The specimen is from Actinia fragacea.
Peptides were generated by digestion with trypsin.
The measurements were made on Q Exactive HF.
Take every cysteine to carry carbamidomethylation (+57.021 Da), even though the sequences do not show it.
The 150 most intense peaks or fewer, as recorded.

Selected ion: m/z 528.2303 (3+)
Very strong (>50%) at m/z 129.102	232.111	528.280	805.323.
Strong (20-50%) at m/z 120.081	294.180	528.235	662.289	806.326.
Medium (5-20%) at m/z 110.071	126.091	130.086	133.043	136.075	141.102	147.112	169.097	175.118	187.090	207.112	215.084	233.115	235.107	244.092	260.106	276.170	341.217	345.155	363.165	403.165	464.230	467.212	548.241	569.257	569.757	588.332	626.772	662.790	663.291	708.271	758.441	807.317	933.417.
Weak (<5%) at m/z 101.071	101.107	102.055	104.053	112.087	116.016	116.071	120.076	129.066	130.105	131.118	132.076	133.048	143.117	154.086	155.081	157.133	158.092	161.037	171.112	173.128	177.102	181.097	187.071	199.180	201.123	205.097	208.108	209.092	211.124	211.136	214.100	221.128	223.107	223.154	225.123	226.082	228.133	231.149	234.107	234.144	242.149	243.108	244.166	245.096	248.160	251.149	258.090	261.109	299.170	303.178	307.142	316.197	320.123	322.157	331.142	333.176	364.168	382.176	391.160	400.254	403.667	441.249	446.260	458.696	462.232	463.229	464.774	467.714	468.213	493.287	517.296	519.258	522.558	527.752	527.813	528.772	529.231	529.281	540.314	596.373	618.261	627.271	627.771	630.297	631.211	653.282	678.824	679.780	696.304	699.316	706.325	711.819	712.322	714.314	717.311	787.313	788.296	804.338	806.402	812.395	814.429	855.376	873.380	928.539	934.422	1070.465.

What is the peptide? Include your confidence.
CVADGFKPCGNSDR
Confidence in the match: 99%
Close rivals: n/a

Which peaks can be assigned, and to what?
immonium K 101.11
immonium R-NH3 112.09
immonium F 120.08
a1+ 133.04
VA-CO internal 143.12
y1-NH3+ 158.09
VA internal 171.11
y1+ 175.12
GF-CO internal 177.10
AD internal 187.07
GF internal 205.10
a2+ 232.11
a2+ 13C 233.12
ADG internal 244.09
ADG internal 13C 245.10
PC internal 258.09
b2+ 260.11
b2+ 13C 261.11
FK internal 276.17
DGF internal 320.12
b3+ 331.14
ADGF internal 391.16
y7++ 403.17
y7++ 13C 403.67
y8-NH3++ 458.70
y8++ 467.21
y8++ 13C 467.71
y8++ 13C2 468.21
p-NH3+++ 522.56
y5+ 548.24
y10++ 569.26
y10++ 13C 569.76
y11-NH3++ 618.26
y11++ 626.77
y11++ 13C 627.27
y11++ 13C2 627.77
PCGNSD internal 631.21
y12-H2O++ 653.28
y12++ 662.29
y12++ 13C 662.79
y12++ 13C2 663.29
y6+ 708.27
y13++ 711.82
y13++ 13C 712.32
y7-H2O+ 787.31
y7-NH3+ 788.30
y7+ 805.32
y7+ 13C 806.33
y8+ 933.42
y8+ 13C 934.42